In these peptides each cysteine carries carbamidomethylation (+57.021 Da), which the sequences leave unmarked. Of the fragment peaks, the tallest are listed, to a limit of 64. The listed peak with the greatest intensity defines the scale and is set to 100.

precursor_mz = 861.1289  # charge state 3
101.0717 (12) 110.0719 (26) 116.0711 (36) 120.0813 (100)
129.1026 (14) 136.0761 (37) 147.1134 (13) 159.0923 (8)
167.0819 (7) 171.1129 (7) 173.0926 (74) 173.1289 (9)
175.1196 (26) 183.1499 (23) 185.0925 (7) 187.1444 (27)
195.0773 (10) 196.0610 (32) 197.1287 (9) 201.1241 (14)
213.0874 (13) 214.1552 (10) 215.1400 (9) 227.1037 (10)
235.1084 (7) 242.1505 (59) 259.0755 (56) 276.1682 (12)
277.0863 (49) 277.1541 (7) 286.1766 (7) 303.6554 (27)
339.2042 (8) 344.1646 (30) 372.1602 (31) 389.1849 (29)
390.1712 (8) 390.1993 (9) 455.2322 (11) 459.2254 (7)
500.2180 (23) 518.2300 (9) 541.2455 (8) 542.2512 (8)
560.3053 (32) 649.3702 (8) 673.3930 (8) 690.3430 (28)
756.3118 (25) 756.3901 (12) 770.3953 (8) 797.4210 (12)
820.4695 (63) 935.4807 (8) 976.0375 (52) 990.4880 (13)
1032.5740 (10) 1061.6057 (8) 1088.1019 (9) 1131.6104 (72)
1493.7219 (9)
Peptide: EM[+15.9949]IQLPGARPILDPVDFLGLQDK
Conf.: 99%
Theoretical neutral mass: 2580.3622 Da | Error: +1.0 ppm | Intensity explained: 50% | Protein's organism: Homo sapiens | Neutral mass: 2580.365 Da
Marked peaks: Imm-Q (101.0717), Imm-F (120.0813), y1-H2O (129.1026), y1 (147.1134), int(LG) (171.1129), int(PV) (197.1287), b2-CH4SO (213.0874), int(IQ-CO) (214.1552), int(IQ) (242.1505), b2-H2O (259.0755), b2 (277.0863), int(QLP) (339.2042), b3-H2O (372.1602), int(M[+15.9949]IQ) (389.1849), b3 (390.1712), y3 (390.1993), int(PVDF) (459.2254), b4-H2O (500.2180), b4 (518.2300), y5 (560.3053), y6 (673.3930), y8 (935.4807), y18++ (976.0375), y19++ (1032.5740), y20-NH3++ (1088.1019), y10 (1131.6104)

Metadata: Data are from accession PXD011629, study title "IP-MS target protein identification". Monoclonal antibodies were used to immunoprecipitate their target proteins from cell culture extracts, maize or zebrafish tissue lysates. The specific bands, identified by comparison with a negative antibody control on SDS-PAGE and Western blot, were excised and analysed by LC-MS/MS to identify the antigen. Digestion was done with trypsin. Acquired with HCD fragmentation.